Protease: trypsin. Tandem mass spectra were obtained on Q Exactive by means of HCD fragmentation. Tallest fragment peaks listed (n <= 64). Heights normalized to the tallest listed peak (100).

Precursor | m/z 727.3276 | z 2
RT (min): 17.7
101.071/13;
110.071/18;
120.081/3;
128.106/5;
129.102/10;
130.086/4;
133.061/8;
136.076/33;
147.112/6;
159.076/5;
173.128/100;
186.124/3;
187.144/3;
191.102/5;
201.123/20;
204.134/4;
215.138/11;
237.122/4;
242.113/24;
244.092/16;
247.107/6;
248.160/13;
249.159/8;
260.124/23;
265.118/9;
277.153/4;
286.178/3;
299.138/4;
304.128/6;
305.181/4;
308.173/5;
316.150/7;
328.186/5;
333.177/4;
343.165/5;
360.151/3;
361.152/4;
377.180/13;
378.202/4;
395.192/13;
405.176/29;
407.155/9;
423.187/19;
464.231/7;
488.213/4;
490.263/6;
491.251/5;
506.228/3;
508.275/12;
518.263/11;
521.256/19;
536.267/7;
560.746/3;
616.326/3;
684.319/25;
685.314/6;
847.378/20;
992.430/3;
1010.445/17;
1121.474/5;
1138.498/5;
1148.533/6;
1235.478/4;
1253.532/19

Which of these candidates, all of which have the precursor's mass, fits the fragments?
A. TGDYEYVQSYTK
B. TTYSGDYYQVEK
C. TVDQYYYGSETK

C.

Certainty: 0.99
Fragment assignments: 101.07 imm Q; 129.10 y1-H2O; 130.09 y1-NH3; 136.08 imm Y; 147.11 y1; 173.13 a2; 201.12 b2; 244.09 internal-DQ; 248.16 y2; 316.15 b3; 407.16 internal-DQY; 464.23 y4; 521.26 y5; 560.75 y9-H2O 2+; 684.32 y6; 847.38 y7; 992.43 y8-H2O; 1010.45 y8; 1121.47 y9-NH3; 1138.50 y9; 1253.53 y10